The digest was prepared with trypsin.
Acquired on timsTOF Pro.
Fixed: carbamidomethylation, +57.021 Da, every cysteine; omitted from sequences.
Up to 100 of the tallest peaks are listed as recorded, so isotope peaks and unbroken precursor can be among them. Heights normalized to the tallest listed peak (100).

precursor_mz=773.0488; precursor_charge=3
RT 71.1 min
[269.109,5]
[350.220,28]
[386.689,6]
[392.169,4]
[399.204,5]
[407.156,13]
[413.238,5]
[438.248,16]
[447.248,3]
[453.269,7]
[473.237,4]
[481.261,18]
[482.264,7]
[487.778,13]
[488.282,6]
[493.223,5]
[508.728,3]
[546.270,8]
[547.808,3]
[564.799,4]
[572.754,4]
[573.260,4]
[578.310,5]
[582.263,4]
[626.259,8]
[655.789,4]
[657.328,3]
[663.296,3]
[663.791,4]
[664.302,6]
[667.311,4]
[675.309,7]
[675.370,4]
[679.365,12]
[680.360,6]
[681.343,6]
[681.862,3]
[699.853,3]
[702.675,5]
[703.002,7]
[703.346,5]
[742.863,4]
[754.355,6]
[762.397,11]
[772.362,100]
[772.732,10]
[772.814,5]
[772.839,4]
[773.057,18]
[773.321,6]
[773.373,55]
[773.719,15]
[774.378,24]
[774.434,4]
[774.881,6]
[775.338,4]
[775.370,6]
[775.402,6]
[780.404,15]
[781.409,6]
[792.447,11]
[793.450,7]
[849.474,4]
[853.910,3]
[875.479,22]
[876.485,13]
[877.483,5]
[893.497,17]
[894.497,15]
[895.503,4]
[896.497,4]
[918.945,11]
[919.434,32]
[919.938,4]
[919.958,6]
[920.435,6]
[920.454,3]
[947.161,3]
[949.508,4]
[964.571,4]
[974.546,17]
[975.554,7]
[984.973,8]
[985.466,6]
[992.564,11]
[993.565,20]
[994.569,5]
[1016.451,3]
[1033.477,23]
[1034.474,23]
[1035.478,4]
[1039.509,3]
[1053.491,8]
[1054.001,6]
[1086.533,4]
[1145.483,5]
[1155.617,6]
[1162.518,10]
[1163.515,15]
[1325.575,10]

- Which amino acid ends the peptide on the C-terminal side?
  Lysine, symbol K.

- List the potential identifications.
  {"LVHMPTLTVYENFPEFHDK": "99%"}

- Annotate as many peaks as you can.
  399.204 -> y3, 546.270 -> y4, 675.309 -> y5, 386.689 -> y6^2, 919.434 -> y7, 1033.477 -> y8, 1162.518 -> y9, 1325.575 -> y10, 663.296 -> y10^2, 918.945 -> y15^2, 350.220 -> b3, 481.261 -> b4, 578.310 -> b5, 679.365 -> b6, 792.447 -> b7, 893.497 -> b8, 447.248 -> b8^2, 992.564 -> b9, 1155.617 -> b10, 699.853 -> b12^2, 754.355 -> y6-H2O, 1016.451 -> y8-NH3, 508.728 -> y8-NH3^2, 1145.483 -> y9-NH3, 572.754 -> y9-H2O^2, 573.260 -> y9-NH3^2, 875.479 -> b8-H2O, 438.248 -> b8-H2O^2, 974.546 -> b9-H2O, 487.778 -> b9-H2O^2, 453.269 -> a4, 964.571 -> a9, 269.109 -> internal-HM, 407.156 -> internal-YEN, 413.238 -> internal-PTLT, 626.259 -> internal-PEFHD, 675.370 -> internal-PTLTVY, 482.264 -> b4 13C, 488.282 -> b9-H2O^2 13C, 663.791 -> y10^2 13C, 793.450 -> b7 13C, 876.485 -> b8-H2O 13C, 877.483 -> b8-H2O 13C2, 894.497 -> b8 13C, 895.503 -> b8 13C2, 920.435 -> y7 13C, 975.554 -> b9-H2O 13C, 1034.474 -> y8 13C, 1035.478 -> y8 13C2

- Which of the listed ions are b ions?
  b3, b4, b5, b6, b7, b8, b9, b10 and b12.